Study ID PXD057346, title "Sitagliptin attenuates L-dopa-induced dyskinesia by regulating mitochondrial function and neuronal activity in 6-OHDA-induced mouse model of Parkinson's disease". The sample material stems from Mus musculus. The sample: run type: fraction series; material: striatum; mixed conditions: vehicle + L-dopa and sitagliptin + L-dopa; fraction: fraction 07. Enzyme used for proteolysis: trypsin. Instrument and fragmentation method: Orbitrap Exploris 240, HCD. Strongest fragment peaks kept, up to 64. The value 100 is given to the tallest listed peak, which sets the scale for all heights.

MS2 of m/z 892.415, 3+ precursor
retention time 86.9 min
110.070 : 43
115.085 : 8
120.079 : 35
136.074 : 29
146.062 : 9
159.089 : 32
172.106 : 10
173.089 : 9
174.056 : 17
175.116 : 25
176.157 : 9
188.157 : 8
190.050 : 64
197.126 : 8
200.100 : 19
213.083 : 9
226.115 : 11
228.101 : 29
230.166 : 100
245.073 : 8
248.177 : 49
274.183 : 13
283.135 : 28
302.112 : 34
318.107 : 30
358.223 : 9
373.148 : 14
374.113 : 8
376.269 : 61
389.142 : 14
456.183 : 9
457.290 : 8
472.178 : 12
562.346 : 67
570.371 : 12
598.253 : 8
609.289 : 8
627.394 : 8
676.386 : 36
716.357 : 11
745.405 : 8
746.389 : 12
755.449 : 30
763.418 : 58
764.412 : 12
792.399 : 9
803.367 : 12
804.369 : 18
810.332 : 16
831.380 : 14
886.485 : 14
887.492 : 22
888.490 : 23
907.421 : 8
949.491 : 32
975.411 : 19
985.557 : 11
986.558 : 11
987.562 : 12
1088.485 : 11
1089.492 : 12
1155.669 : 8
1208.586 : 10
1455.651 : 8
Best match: [Acetyl]-M[Oxidation]QATADSTK[TMT6plex]MDC[Carbamidomethyl]VWSNWK[TMT6plex]
Assignment confidence: 0.65
Not ruled out: [Acetyl]-MQATADSTK[TMT6plex]M[Oxidation]DC[Carbamidomethyl]VWSNWK[TMT6plex] [0.35]
Protein match: Reticulon (Rtn1, A3QM89)
Residues: 46-63
Organism: Mus musculus
Fragment matches (top candidate): immonium W = 159.089, b1+ = 190.050, cleaved tag = 230.166, b2+ = 318.107, y1+ = 376.269, b3+ = 389.142, b4-H2O+ = 472.178, y2+ = 562.346, y3+ = 676.386, y4-H2O+ = 745.405, y4-NH3+ = 746.389, y4+ = 763.418, y5+ = 949.491, y7+ = 1208.586